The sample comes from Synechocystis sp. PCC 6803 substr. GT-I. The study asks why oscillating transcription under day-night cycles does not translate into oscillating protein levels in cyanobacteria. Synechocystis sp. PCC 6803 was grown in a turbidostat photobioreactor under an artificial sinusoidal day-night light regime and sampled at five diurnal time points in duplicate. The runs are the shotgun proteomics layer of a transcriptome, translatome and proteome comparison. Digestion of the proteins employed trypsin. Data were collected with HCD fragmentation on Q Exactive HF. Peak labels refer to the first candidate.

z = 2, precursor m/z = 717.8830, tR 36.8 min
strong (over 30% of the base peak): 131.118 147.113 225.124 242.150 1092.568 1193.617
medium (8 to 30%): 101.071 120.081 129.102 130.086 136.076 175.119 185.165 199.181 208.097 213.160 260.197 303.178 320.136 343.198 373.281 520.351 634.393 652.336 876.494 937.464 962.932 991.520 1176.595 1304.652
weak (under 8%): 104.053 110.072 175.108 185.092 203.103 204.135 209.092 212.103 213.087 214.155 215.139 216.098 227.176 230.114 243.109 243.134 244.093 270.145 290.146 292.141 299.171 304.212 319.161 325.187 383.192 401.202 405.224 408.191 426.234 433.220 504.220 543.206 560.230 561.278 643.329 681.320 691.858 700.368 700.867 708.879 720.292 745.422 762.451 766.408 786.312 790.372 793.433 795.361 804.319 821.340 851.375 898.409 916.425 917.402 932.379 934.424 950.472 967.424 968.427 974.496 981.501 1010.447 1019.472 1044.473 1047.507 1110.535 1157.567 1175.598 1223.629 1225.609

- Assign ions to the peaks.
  {"147.11": "y1", "260.20": "y2", "373.28": "y3", "520.35": "y4", "634.39": "y5", "762.45": "y6", "876.49": "y7", "991.52": "y8", "1092.57": "y9", "1193.62": "y10", "242.15": "b2", "343.20": "b3", "129.10": "y1-H2O", "130.09": "y1-NH3", "745.42": "y6-NH3", "974.50": "y8-NH3", "1175.60": "y10-H2O", "1176.60": "y10-NH3", "1304.65": "y11-NH3", "652.34": "y11-H2O^2", "225.12": "b2-NH3", "325.19": "b3-H2O", "426.23": "b4-H2O", "1044.47": "b9-H2O", "1157.57": "b10-H2O", "214.16": "a2", "708.88": "precursor-H2O^2", "175.11": "TT-CO internal", "185.09": "TT-H2O internal", "199.18": "II-CO internal", "203.10": "TT internal", "212.10": "QT-H2O internal", "227.18": "II internal", "230.11": "QT internal", "243.11": "NQ internal", "504.22": "NQNF internal", "101.07": "imm. Q", "120.08": "imm. F"}

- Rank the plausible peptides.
  1. IQTTDNQNFIIK (confident)

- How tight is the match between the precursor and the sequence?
  The calculated value is m/z 717.8830, and the resulting error is 0.0 ppm.

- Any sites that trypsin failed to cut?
  No, none.

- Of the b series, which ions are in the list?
  b2 and b3.

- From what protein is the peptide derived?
  Sll0283 protein (sll0283, Q55913), residues 126 to 137.